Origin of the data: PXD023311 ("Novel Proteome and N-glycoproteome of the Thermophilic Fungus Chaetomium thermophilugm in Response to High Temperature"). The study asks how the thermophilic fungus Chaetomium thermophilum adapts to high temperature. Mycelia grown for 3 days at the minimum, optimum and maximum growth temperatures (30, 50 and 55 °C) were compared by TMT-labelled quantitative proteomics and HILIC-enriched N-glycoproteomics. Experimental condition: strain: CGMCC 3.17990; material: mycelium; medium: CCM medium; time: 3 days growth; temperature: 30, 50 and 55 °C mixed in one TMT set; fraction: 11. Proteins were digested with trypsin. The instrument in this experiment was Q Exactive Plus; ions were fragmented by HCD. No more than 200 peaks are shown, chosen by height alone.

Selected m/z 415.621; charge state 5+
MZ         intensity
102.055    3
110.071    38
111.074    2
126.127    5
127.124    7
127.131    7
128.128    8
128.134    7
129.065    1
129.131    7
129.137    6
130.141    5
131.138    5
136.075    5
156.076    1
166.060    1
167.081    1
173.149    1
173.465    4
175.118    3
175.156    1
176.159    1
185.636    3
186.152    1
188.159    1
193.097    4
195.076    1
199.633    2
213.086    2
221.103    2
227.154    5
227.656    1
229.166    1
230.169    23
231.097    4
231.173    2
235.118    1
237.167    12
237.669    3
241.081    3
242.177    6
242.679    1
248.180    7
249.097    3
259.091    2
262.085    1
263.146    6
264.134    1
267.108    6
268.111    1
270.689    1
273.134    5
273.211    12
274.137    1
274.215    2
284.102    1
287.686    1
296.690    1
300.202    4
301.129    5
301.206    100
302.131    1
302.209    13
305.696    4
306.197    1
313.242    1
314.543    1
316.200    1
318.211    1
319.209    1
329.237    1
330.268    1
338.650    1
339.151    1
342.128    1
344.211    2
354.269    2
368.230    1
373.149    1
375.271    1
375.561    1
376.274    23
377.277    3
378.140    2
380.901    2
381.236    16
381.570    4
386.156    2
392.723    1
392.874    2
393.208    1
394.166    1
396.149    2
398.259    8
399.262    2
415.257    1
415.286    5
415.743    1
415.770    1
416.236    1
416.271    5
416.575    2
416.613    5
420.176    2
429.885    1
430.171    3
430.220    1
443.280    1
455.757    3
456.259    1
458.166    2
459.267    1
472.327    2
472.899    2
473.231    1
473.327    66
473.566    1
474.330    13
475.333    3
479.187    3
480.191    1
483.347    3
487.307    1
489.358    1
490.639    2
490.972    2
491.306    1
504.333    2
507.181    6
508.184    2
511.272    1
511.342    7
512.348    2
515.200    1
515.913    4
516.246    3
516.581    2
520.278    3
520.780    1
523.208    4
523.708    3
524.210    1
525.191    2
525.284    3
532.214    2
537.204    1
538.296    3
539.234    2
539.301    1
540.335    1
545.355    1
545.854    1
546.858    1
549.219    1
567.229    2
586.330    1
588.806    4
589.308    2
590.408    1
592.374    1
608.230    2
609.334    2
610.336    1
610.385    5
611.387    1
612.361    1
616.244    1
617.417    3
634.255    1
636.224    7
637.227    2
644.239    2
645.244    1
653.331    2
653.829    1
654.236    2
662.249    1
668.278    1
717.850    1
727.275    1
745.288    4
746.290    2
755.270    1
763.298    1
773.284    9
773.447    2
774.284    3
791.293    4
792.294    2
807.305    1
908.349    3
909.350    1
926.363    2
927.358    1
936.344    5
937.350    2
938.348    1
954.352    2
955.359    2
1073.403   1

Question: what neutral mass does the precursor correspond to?
Mass (neutral) 2073.069 Da, computed as (m/z − 1.00728) × 5.

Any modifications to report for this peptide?
Yes. Reportable: a TMT 6/10/11-plex tag on the N-terminus and a TMT 6/10/11-plex tag on K13.

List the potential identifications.
(+229.16)-APIEEEHEHYHPK(+229.16) (0.99)

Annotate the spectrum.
[(376.274, "y1+"), (473.327, "y2+"), (237.167, "y2++"), (610.385, "y3+"), (305.696, "y3++"), (773.447, "y4+"), (455.757, "y5++"), (520.278, "y6++"), (588.806, "y7++"), (392.874, "y7+++"), (653.331, "y8++"), (717.850, "y9++"), (301.206, "b1+"), (398.259, "b2+"), (511.342, "b3+"), (592.374, "y3-H2O+"), (511.272, "y6-H2O++"), (273.211, "a1+"), (483.347, "a3+"), (231.097, "EE-CO internal"), (235.118, "HP internal"), (241.081, "EE-H2O internal"), (249.097, "EH-H2O internal"), (259.091, "EE internal"), (267.108, "EH internal"), (273.134, "HY-CO internal"), (301.129, "HY internal"), (378.140, "EEH-H2O internal"), (396.149, "EEH internal"), (430.171, "EHY internal"), (525.191, "EEEH internal"), (567.229, "HEHY internal"), (102.055, "immonium E"), (110.071, "immonium H"), (136.075, "immonium Y"), (230.169, "cleaved tag"), (126.127, "tag reporter"), (127.124, "tag reporter"), (127.131, "tag reporter"), (128.128, "tag reporter"), (128.134, "tag reporter"), (129.131, "tag reporter"), (129.137, "tag reporter"), (130.141, "tag reporter"), (131.138, "tag reporter"), (111.074, "immonium H iso1"), (231.173, "cleaved tag iso1"), (237.669, "y2++ iso1"), (268.111, "EH internal iso1"), (274.137, "HY-CO internal iso1"), (274.215, "a1+ iso1"), (302.131, "HY internal iso1"), (302.209, "b1+ iso1"), (306.197, "y3++ iso1"), (377.277, "y1+ iso1"), (393.208, "y7+++ iso1"), (399.262, "b2+ iso1"), (456.259, "y5++ iso1"), (474.330, "y2+ iso1"), (475.333, "y2+ iso2"), (512.348, "b3+ iso1"), (520.780, "y6++ iso1"), (589.308, "y7++ iso1"), (611.387, "y3+ iso1"), (653.829, "y8++ iso1")]